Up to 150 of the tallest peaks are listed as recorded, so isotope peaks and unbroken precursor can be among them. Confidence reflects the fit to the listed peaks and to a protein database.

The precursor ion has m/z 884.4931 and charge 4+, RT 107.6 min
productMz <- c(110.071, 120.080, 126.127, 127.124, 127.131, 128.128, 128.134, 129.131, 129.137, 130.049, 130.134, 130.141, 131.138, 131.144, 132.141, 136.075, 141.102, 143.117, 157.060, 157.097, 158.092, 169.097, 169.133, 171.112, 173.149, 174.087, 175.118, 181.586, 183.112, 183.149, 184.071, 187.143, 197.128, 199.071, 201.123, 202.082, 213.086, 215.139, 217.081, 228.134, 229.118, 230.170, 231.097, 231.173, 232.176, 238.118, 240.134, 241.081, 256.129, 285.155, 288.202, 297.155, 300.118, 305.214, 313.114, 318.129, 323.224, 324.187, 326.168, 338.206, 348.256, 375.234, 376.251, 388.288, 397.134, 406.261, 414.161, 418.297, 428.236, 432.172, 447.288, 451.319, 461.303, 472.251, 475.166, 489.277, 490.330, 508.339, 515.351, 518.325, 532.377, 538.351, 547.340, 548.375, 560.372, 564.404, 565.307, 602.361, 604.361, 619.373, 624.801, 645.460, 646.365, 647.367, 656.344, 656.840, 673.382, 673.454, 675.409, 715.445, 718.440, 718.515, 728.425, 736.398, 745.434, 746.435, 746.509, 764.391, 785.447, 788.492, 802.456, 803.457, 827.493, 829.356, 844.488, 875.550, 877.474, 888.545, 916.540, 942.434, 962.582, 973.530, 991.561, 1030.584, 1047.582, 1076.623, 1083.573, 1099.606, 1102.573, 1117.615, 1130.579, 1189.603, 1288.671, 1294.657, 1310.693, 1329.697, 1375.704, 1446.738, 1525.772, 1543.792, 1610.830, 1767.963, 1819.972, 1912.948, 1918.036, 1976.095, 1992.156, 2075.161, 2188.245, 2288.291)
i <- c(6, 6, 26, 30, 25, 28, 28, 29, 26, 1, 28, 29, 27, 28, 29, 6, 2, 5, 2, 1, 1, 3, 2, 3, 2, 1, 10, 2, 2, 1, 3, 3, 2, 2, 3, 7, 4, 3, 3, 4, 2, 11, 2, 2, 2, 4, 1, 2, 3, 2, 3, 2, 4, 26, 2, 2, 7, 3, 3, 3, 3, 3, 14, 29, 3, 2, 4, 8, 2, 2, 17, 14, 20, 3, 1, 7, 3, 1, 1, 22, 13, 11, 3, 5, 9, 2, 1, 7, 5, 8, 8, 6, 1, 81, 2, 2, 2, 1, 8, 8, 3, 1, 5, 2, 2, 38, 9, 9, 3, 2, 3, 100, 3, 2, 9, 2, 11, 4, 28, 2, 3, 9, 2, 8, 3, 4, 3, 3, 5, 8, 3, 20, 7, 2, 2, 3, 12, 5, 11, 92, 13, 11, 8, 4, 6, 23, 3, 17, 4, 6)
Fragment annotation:
y1+ +R: 175.118
y2+ +I: 288.202
y3+ +S: 375.234
y4+ +N: 489.277
y5+ +L: 602.361
y6+ +L: 715.445
y7+ +E: 844.488
y8+ +E: 973.530
y9+ +E: 1102.573
y10+ +S: 1189.603
y11+ +V: 1288.671
y12+ +S: 1375.704
y13+ +A: 1446.738
y14+ +P: 1543.792
y15+ +K[+304.2071]: 1976.095
y16+ +V: 2075.161
y17+ +I: 2188.245
b1+ +[+304.2071]-A: 376.251
b2+ +A: 447.288
b3+ +A: 518.325
b4+ +E: 647.367
b5+ +V: 746.435
b6+ +G: 803.457
b7+ +I: 916.540
b8+ +N: 1030.584
b9+ +S: 1117.615
b14+: 1992.156
y1-NH3+: 158.092
y4-NH3+: 472.251
y14-H2O+: 1525.772
b5-H2O+: 728.425
b6-H2O+: 785.447
b9-H2O+: 1099.606
b11-H2O+: 1329.697
a1+: 348.256
a3+: 490.330
a4+: 619.373
a5+: 718.440
a7+: 888.545
int(PA-CO): 141.102
int(GI-CO): 143.117
int(VG): 157.097
int(PA): 169.097
int(GI): 171.112
int(NS-CO): 174.087
int(SI-H2O): 183.112
int(NS-H2O): 184.071
int(TI-CO): 187.143
int(TI-H2O): 197.128
int(SE-H2O): 199.071
int(SI): 201.123
int(NS): 202.082
int(ET-H2O): 213.086
int(TI): 215.139
int(SE): 217.081
int(IN): 228.134
int(EV): 229.118
int(ET): 231.097
int(PAS-H2O): 238.118
int(PAS): 256.129
int(GIN): 285.155
int(SET-H2O): 300.118
int(SET): 318.129
int(NSET): 432.172
int(SEEE): 475.166
int(VK[+304.2071]): 532.377
int(IVK[+304.2071]): 645.460
int(TIVK[+304.2071]): 746.509
cleaved tag: 305.214
tag reporter: 126.127
tag reporter: 127.124
tag reporter: 127.131
tag reporter: 128.128
tag reporter: 128.134
tag reporter: 129.131
tag reporter: 129.137
tag reporter: 130.134
tag reporter: 130.141
tag reporter: 131.138
tag reporter: 131.144
tag reporter: 132.141
Peptide: [+304.2071]-AAAEVGINSETIVK[+304.2071]PASVSEEELLNSIR
Probability correct: 0.99
Precursor error: -0.1 ppm; Bond coverage: 26 of 27; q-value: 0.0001; Species: Mus musculus; Measured neutral mass: 3533.943 Da; Stretches of unproven order: E10-T11

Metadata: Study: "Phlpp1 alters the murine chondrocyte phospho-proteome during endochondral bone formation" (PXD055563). Organism: Mus musculus. Recorded for this sample: material: chondrocytes; extract: total protein (unenriched); fraction: 11. Proteins were cut into peptides with trypsin. MS/MS acquired on Orbitrap Fusion Lumos.